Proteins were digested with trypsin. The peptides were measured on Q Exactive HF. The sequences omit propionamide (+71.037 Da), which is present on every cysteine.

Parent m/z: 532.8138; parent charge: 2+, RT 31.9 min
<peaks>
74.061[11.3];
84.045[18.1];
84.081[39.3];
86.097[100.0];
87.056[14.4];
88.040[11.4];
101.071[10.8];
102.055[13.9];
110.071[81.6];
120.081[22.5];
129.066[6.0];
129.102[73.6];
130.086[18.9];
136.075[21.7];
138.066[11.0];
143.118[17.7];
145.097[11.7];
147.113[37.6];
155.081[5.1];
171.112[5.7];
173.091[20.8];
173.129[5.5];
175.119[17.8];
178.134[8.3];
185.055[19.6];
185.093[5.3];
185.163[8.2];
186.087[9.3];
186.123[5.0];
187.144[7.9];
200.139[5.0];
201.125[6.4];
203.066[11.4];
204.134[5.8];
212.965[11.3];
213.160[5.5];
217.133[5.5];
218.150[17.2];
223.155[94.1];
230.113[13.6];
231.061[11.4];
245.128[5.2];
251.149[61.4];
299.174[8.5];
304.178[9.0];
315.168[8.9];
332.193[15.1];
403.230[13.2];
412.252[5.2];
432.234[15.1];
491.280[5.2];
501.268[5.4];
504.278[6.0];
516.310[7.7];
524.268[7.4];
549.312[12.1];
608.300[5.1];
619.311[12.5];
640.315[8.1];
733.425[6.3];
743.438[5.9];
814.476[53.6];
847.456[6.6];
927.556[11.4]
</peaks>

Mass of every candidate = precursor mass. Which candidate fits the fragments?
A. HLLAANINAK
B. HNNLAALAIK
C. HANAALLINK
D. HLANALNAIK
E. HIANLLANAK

Selected: E, HIANLLANAK.

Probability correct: 99%
Ions assigned: 84.081 imm(K-17) | 86.097 imm(L/I) | 87.056 imm(N) | 110.071 imm(H) | 129.102 y1-18 | 130.086 y1-17 | 147.113 y1 | 186.087 internal AN | 200.139 y2-18 | 201.125 y2-17 | 218.150 y2 | 223.155 a2 | 251.149 b2 | 304.178 b3-18 | 315.168 y3-17 | 332.193 y3 | 403.230 y4 | 412.252 internal IANL | 516.310 y5 | 549.312 b5 | 733.425 b7 | 743.438 y7 | 814.476 y8 | 927.556 y9